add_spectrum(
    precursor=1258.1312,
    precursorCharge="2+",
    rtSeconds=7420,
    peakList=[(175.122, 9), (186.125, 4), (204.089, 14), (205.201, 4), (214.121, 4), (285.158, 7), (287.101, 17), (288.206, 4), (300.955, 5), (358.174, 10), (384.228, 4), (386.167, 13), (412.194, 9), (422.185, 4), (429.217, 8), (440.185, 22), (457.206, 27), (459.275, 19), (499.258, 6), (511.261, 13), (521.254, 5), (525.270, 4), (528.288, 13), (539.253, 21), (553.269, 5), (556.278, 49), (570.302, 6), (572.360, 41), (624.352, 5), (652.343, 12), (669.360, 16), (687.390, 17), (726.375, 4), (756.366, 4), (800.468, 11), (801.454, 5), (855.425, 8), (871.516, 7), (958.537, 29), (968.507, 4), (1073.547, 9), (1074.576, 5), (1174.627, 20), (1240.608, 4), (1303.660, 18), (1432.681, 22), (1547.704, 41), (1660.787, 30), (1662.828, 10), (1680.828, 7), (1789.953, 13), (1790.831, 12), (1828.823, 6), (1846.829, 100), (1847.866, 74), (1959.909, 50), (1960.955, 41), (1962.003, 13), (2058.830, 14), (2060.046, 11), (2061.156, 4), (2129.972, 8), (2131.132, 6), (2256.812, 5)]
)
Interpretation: GDNVAVIGEIDEETDSALDLGNIR
Probability: 99%
Close rivals: n/a
Elemental formula: C104H171N29O43
Monoisotopic mass: 2514.2086 Da
Precursor mass error: +15.6 ppm
Matched intensity: 51%
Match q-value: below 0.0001
Protein: U6 snRNA-associated Sm-like protein LSm8 (LSM8, O95777)
Location: 64-87
Neutral mass: 2514.248 Da
Stretches of unproven order: G1-N3, G21-N22
Peak identities: [(175.122, "y1+"), (288.206, "y2+"), (459.275, "y4+"), (572.360, "y5+"), (687.390, "y6+"), (800.468, "y7+"), (871.516, "y8+"), (958.537, "y9+"), (1073.547, "y10+"), (1174.627, "y11+"), (1303.660, "y12+"), (652.343, "y12++"), (1432.681, "y13+"), (1547.704, "y14+"), (1660.787, "y15+"), (287.101, "b3+"), (386.167, "b4+"), (457.206, "b5+"), (556.278, "b6+"), (669.360, "b7+"), (726.375, "b8+"), (855.425, "b9+"), (968.507, "b10+"), (1828.823, "b18+"), (440.185, "b5-NH3+"), (539.253, "b6-NH3+"), (358.174, "a4+"), (186.125, "internal NV-CO"), (214.121, "internal NV"), (285.158, "internal NVA"), (384.228, "internal NVAV")]

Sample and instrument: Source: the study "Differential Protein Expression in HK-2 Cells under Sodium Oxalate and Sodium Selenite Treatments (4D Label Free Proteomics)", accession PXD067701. The sample is from Homo sapiens. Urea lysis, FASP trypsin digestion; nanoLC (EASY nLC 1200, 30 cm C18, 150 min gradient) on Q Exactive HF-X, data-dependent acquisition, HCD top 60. The sample: strain: HK-2; material: cells. Proteolytic enzyme: trypsin. The method of fragmentation was HCD.